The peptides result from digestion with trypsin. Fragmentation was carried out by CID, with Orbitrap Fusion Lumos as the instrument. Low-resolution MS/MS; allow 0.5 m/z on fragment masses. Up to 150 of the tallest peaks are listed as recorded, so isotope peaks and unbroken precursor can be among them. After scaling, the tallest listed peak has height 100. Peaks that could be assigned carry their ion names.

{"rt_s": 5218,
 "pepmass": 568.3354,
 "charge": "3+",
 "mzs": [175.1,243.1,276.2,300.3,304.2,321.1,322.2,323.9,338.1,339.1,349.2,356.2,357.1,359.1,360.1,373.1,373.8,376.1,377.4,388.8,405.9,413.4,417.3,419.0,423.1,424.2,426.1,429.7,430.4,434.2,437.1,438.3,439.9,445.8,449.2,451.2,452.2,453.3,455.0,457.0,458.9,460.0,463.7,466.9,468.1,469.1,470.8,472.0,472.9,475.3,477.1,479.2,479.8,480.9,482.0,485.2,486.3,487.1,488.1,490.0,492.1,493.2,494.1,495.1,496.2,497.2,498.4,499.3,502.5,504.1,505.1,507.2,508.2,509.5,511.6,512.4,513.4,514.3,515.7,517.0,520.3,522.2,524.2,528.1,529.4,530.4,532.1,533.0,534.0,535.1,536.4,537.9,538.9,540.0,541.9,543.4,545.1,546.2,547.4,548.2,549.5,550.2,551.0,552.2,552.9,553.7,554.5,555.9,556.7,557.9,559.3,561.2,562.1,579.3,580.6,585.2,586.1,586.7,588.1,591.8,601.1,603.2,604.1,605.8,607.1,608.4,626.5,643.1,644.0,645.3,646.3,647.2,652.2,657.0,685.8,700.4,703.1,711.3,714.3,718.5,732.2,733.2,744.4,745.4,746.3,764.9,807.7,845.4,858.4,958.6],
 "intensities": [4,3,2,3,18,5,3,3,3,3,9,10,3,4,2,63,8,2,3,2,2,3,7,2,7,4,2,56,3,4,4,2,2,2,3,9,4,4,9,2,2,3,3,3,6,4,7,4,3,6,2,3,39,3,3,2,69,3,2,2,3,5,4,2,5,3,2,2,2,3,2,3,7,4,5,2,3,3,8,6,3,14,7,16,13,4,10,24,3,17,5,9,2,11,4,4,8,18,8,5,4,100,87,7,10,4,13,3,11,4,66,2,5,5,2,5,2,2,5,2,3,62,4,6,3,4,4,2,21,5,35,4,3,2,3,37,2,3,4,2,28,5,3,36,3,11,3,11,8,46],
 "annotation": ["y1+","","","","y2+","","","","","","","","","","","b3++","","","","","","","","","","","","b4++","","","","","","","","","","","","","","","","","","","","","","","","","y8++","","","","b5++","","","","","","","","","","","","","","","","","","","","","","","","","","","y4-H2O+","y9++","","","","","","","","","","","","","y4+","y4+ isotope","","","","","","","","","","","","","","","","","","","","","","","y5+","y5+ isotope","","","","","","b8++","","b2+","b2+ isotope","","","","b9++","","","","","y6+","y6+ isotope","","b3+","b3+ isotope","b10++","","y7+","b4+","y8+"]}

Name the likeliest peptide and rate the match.
(tmtpro)-K(succ)LVILEGELER (90%)

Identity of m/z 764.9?
The identity of the m/z 764.9 peak is b10++: the first 10 residues (KLVILEGELE), charge 2+.